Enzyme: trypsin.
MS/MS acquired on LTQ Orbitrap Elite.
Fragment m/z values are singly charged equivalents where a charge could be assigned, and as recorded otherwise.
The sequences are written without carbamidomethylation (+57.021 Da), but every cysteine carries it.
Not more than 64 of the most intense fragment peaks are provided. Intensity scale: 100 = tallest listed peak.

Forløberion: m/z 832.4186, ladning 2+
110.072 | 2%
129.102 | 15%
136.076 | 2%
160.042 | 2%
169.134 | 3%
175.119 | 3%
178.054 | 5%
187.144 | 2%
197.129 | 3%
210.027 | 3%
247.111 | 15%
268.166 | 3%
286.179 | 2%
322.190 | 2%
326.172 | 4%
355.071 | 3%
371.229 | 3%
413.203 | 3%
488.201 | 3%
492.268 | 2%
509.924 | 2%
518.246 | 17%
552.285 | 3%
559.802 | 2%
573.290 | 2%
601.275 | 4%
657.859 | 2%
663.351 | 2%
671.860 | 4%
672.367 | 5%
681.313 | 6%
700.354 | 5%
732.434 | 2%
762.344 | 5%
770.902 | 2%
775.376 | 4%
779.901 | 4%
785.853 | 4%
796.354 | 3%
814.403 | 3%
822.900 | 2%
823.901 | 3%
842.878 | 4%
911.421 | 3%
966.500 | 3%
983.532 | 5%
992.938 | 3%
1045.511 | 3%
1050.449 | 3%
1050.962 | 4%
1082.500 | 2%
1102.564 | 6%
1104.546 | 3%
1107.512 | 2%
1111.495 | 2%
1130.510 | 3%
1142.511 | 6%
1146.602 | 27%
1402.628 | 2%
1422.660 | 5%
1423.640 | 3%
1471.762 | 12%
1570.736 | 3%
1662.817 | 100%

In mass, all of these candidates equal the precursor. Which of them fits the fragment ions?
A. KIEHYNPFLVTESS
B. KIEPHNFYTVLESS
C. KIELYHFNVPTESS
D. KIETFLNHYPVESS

Answer D: KIETFLNHYPVESS. b and y ion matches: 5 for A, 5 for B, 5 for C and 12 for D.

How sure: very high
Peak labels:
immonium H 110.07
immonium Y 136.08
internal PVE 326.17
b3 371.23
internal PVES 413.20
b8(2+) 492.27
y5 518.25
b11-NH3(2+) 663.35
b11(2+) 671.86
b11(2+) iso1 672.37
y6 681.31
b6 732.43
b13-H2O(2+) 770.90
b13(2+) 779.90
prec-NH3(2+) 823.90
b8-NH3 966.50
b8 983.53
y9 1045.51
b9 1146.60
y12 1422.66
b12 1471.76